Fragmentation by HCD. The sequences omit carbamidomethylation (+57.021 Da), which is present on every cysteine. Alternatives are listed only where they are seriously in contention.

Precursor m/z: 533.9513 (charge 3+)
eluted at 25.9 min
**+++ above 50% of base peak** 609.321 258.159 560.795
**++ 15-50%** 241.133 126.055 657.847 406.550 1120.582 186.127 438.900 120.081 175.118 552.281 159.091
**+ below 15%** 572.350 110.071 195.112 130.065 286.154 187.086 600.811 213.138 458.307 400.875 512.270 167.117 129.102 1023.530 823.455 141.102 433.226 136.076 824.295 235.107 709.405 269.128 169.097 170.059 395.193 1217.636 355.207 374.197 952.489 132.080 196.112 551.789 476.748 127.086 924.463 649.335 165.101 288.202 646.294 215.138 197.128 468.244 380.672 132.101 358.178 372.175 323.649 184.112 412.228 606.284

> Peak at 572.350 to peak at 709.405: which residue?
The match is histidine (H): gap 137.055, residue mass 137.059.

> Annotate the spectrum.
609.321 -> y11++, 258.159 -> a2, 560.795 -> y10++, 657.847 -> y12++, 406.550 -> y11+++, 1120.582 -> y10, 438.900 -> y12+++, 175.118 -> y1, 552.281 -> y10-NH3++, 159.091 -> immonium W, 572.350 -> y5, 110.071 -> immonium H, 195.112 -> PP internal, 286.154 -> b2, 600.811 -> y11-NH3++, 458.307 -> y4, 512.270 -> y9++, 167.117 -> PP-CO internal, 1023.530 -> y9, 823.455 -> y7, 141.102 -> PA-CO internal, 709.405 -> y6, 169.097 -> PA internal, 395.193 -> PPAE internal, 1217.636 -> y11, 355.207 -> y6++, 952.489 -> y8, 551.789 -> y10-H2O++, 476.748 -> y8++, 649.335 -> y12-NH3++, 288.202 -> y2, 646.294 -> PPAENH internal, 197.128 -> VP internal, 412.228 -> y7++, 606.284 -> PPPAEN internal

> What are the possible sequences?
WVPPPAENHNGIIR (almost certain, 99%)